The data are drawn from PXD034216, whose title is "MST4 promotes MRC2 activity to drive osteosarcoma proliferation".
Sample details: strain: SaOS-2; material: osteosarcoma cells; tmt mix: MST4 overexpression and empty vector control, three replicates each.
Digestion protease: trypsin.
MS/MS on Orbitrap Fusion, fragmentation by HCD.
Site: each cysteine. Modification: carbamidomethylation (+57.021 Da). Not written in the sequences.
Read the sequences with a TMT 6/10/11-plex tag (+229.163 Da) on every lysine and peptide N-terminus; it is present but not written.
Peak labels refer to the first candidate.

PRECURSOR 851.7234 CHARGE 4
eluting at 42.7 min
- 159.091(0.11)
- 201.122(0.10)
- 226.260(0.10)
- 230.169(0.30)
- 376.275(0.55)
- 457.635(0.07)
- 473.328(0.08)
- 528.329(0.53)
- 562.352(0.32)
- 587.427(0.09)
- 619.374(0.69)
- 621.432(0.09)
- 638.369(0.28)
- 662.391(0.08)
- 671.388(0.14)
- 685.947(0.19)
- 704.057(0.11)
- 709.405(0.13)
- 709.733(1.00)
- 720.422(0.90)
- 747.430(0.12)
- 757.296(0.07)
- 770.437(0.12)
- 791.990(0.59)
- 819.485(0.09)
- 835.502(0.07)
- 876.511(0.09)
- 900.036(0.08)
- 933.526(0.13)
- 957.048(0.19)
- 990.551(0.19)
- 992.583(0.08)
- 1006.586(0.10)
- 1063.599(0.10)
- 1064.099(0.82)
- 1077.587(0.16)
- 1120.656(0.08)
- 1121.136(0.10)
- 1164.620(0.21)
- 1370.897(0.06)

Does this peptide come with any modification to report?
Yes (deamidation on N8).

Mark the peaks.
376.28	y(1)
562.35	y(2)
619.37	y(3)
720.42	y(4)
819.49	y(5)
876.51	y(6)
933.53	y(7)
990.55	y(8)
1077.59	y(9)
1164.62	y(10)
587.43	b(1)
621.43	b(5)(2+)
1370.90	b(6)
685.95	b(6)(2+)
457.64	b(6)(3+)
791.99	b(8)(2+)
528.33	b(8)(3+)
835.50	b(9)(2+)
900.04	b(10)(2+)
957.05	b(11)(2+)
638.37	b(11)(3+)
1006.59	b(12)(2+)
671.39	b(12)(3+)
1064.10	b(13)(2+)
709.73	b(13)(3+)
747.43	b(14)(3+)
201.12	internal IS
159.09	Imm-W
230.17	cleaved tag

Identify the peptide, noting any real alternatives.
KTPVKEPN[Deamidated]SENVDISSGGGVTGWK [0.98]

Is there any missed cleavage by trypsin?
2: after K1 and K5.

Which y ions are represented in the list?
y1, y2, y3, y4, y5, y6, y7, y8, y9 and y10.